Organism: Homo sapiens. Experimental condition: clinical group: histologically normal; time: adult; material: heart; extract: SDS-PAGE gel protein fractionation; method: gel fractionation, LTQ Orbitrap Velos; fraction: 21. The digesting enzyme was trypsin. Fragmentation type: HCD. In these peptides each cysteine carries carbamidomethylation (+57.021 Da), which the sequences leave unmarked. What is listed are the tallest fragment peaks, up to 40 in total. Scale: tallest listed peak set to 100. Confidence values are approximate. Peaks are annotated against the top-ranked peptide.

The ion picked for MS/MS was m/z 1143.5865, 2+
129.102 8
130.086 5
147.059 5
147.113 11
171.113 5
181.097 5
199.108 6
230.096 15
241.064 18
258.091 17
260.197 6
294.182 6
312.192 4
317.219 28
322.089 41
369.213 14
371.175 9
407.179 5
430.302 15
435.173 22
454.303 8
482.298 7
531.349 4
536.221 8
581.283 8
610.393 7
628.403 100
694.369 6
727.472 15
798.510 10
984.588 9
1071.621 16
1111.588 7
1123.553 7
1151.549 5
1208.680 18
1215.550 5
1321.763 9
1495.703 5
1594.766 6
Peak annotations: y1 147.113; y2 260.197; y3 317.219; y4 430.302; y5 531.349; y6 628.403; y7 727.472; y8 798.510; y9 984.588; y10 1071.621; y11 1208.680; y12 1321.763; b2 322.089; b3 435.173; b4 536.221; b10 1215.550; y1-18 129.102; y1-17 130.086; y6-18 610.393; b2-64 258.091; b3-64 371.175; b10-64 1151.549; b13-64 1495.703; b14-64 1594.766; a1 147.059; a3 407.179; prec-64^2 1111.588; internal AV 171.113; internal PT-18 181.097; internal PT 199.108; internal PTL-18 294.182; internal PTL 312.192; internal AVPT 369.213; internal PTLGL 482.298
First choice: [+43.0058]-MM[+15.9949]ITSQDVLHSWAVPTLGLK [60%]; [+43.0058]-M[+15.9949]MITSQDVLHSWAVPTLGLK [35%]
Positional isomers that this scan does not fully resolve.
From protein: Cytochrome c oxidase subunit 2 (MT-CO2, P00403)
Location: 152-171
Protein's organism: Homo sapiens